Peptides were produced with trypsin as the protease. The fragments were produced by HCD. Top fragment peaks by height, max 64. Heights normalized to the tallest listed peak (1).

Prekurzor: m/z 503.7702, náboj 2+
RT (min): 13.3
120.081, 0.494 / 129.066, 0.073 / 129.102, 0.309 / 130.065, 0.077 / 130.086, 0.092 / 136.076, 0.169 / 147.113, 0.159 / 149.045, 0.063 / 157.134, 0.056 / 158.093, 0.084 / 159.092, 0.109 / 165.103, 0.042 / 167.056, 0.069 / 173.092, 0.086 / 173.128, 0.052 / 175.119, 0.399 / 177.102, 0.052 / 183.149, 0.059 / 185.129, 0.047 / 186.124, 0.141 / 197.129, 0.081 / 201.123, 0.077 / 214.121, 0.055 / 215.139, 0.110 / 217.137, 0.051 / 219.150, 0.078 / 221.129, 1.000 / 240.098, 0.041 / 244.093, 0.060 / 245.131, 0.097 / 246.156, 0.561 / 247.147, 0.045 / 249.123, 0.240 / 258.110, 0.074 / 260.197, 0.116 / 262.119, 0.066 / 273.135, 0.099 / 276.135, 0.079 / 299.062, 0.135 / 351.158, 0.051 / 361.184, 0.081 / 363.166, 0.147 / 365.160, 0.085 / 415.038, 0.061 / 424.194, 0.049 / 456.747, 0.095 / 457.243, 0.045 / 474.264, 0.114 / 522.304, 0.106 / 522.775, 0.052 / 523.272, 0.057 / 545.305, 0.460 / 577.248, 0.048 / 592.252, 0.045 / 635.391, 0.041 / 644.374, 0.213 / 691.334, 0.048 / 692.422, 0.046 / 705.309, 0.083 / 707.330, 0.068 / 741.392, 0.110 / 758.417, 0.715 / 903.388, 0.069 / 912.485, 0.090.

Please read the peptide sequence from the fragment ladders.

The precursor ion (m/z 503.7702, charge 2+) has a neutral mass of 1005.526 Da.

The y ladder begins at 19.018 (water plus a proton) and is read from the C-terminus:
y1 175.119: +156.101 = R
y2 246.156: +71.037 = A
y3 361.184: +115.028 = D
y4 474.264: +113.080 = L/I
y5 545.305: +71.041 = A
y6 644.374: +99.069 = V
y7 758.417: +114.043 = N
Beyond the last y ion, up to the whole peptide (MH+): 248.12 = perhaps F + T (order unknown)

For the b series, read from the N-terminus and start from a proton (1.007):
b2 249.123: +248.116 = perhaps F + T (order unknown)
b3 363.166: +114.043 = N

Putting the steps together: <248.116>NVALDAR. This is not a full sequence. Leu and Ile weigh the same, so both are written L.

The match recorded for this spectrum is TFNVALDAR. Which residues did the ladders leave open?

TF accounts for the 248.116 gap (calc. 248.116).
Peptide mass: 1005.524 Da (calculated).

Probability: 99%
Ion assignments: {"120.081": "F immonium", "157.134": "int. AL-CO", "158.093": "y1-NH3", "175.119": "y1", "185.129": "int. AL", "186.124": "int. NV-CO", "214.121": "int. NV", "221.129": "a2", "246.156": "y2", "249.123": "b2", "262.119": "int. FN", "361.184": "y3", "363.166": "b3", "457.243": "y4-NH3", "474.264": "y4", "545.305": "y5", "644.374": "y6", "741.392": "y7-NH3", "758.417": "y7"}